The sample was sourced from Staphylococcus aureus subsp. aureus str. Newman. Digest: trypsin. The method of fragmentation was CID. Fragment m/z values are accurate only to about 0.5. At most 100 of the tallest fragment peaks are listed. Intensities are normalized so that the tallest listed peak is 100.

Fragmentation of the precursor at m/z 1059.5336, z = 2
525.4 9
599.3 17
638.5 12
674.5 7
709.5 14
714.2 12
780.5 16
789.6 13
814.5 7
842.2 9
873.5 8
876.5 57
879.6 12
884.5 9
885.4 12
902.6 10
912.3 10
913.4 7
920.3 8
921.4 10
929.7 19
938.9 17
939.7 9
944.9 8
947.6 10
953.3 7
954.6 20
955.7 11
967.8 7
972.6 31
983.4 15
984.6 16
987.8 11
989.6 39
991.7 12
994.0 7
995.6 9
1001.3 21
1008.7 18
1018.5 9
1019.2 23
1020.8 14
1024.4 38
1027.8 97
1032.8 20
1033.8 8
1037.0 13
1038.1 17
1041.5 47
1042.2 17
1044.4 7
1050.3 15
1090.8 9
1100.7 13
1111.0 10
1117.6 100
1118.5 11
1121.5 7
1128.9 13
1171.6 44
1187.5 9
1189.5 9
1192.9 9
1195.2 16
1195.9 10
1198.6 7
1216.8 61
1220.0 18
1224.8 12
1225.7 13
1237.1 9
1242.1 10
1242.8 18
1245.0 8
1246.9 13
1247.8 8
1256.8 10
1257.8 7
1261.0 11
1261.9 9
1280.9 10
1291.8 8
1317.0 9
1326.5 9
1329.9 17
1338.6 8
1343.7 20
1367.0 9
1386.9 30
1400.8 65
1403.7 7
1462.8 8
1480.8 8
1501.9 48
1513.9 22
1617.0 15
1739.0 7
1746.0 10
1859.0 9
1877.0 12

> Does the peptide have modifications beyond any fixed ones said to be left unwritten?
Yes - oxidation on M6.

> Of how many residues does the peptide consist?
It has 20 residues.

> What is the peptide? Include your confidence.
ADALSM[Oxidation]IGTAYEVAALYNTK [0.90]

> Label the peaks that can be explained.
{"y13": 1400.8, "b9": 876.5, "y10": 1171.6, "y19++": 1024.4, "y14": 1513.9, "y12": 1343.7, "y9": 1008.7, "y11": 1242.8, "y7": 780.5, "y6": 709.5, "y11-NH3": 1225.7, "y8": 879.6, "y5": 638.5, "b10": 947.6, "y4": 525.4, "b13": 1338.6, "b15-H2O": 1462.8, "b15": 1480.8, "b17-H2O": 1739.0}

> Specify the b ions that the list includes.
b9, b10, b13 and b15.